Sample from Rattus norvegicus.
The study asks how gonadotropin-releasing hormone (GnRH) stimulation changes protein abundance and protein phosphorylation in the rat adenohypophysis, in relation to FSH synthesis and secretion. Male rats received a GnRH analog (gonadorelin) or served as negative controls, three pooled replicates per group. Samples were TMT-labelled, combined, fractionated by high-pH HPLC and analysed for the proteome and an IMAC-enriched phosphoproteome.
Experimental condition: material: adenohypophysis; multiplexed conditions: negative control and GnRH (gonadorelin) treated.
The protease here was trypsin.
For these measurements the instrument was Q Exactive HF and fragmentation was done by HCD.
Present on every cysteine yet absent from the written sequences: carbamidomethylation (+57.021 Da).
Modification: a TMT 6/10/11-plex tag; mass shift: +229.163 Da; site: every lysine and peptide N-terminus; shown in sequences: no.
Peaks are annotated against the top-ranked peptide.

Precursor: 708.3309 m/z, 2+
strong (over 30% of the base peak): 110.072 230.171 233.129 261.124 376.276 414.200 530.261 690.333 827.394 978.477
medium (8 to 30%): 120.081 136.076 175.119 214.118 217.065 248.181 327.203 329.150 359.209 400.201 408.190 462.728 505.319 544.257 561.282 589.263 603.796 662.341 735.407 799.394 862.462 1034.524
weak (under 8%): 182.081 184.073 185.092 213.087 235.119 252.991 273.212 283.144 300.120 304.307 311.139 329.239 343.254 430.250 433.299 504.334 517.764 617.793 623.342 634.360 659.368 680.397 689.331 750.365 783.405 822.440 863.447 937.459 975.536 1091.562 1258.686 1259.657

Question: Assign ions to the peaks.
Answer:
182.081 → y1
329.150 → y2
589.263 → y4
359.209 → b1
430.250 → b2
690.333 → b4
827.394 → b5
414.200 → b5^2
462.728 → b6^2
544.257 → b7^2
617.793 → b8^2
311.139 → y2-18
662.341 → a4
799.394 → a5
233.129 → int(PY-28)
235.119 → int(HP)
261.124 → int(PY)
408.190 → int(PYF)
110.072 → imm. H
120.081 → imm. F
136.076 → imm. Y
230.171 → tag ion

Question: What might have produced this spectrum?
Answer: EAMEHPYFY - 99%

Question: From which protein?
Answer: Casein kinase II subunit alpha (Csnk2a1, P19139), residues 317 to 325; the same sequence is also encoded elsewhere (other genes: 2).

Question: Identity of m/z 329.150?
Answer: m/z 329.150 = y2; the last 2 residues (FY), charge 1+.